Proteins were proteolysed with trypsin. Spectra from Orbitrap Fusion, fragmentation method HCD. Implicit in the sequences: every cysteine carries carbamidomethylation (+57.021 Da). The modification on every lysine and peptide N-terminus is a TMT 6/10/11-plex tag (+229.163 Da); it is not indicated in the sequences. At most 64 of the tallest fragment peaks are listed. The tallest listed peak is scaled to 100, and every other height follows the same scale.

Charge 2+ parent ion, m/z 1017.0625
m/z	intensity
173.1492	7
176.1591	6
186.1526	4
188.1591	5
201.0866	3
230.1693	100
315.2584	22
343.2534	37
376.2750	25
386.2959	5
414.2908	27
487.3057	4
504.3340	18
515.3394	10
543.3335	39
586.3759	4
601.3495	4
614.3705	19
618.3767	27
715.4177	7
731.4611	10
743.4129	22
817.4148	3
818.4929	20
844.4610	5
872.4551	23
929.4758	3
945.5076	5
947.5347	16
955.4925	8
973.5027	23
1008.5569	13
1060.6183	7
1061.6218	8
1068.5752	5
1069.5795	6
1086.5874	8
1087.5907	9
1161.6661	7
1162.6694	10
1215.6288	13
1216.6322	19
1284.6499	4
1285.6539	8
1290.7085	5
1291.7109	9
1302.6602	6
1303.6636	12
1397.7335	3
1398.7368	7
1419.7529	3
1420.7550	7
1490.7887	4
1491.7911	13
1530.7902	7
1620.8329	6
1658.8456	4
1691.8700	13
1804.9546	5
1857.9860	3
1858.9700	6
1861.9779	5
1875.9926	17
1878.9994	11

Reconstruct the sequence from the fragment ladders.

Precursor (2+) at m/z 1017.0625: neutral mass 2032.110 Da.

Beginning at water plus a proton (19.018), read the y ions from the C-terminus:
y1 376.2750: +357.2572 = K(+229.16)
y2 504.3340: +128.0590 = Q
y3 618.3767: +114.0427 = N
y4 731.4611: +113.0844 = L/I
y5 818.4929: +87.0318 = S
y6 947.5347: +129.0418 = E
y7 1060.6183: +113.0836 = L/I
y8 1161.6661: +101.0478 = T
y9 1290.7085: +129.0424 = E
y10 1419.7529: +129.0444 = E
y11 1490.7887: +71.0358 = A
From the final y ion to the full peptide (MH+): 542.33 = a gap (residues unknown)

Series: b; read from: N-terminus; start: a proton (1.007):
b1 343.2534: +342.2461 = L/I with the terminal +229.16
b2 414.2908: +71.0374 = A
b3 543.3335: +129.0427 = E
b4 614.3705: +71.0370 = A
b5 743.4129: +129.0424 = E
b6 872.4551: +129.0422 = E
b7 973.5027: +101.0476 = T
b8 1086.5874: +113.0847 = L/I
b9 1215.6288: +129.0414 = E
b10 1302.6602: +87.0314 = S

The assignment is LAEAEETIESLNQK, and calculation gives its mass as 2032.109 Da. These steps cannot tell L from I.

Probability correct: 99%
Peak assignments: 376.2750 [y1], 504.3340 [y2], 618.3767 [y3], 731.4611 [y4], 818.4929 [y5], 947.5347 [y6], 1060.6183 [y7], 1161.6661 [y8], 1290.7085 [y9], 1419.7529 [y10], 1490.7887 [y11], 343.2534 [b1], 414.2908 [b2], 543.3335 [b3], 614.3705 [b4], 743.4129 [b5], 872.4551 [b6], 973.5027 [b7], 1086.5874 [b8], 1215.6288 [b9], 1302.6602 [b10], 487.3057 [y2-NH3], 601.3495 [y3-NH3], 955.4925 [b7-H2O], 1068.5752 [b8-H2O], 1284.6499 [b10-H2O], 1397.7335 [b11-H2O], 315.2584 [a1], 386.2959 [a2], 515.3394 [a3], 586.3759 [a4], 715.4177 [a5], 844.4610 [a6], 945.5076 [a7], 1008.5569 [precursor-NH3(2+)], 201.0866 [AE internal], 230.1693 [whole tag], 1061.6218 [y7 13C], 1069.5795 [b8-H2O 13C], 1087.5907 [b8 13C], 1162.6694 [y8 13C], 1216.6322 [b9 13C]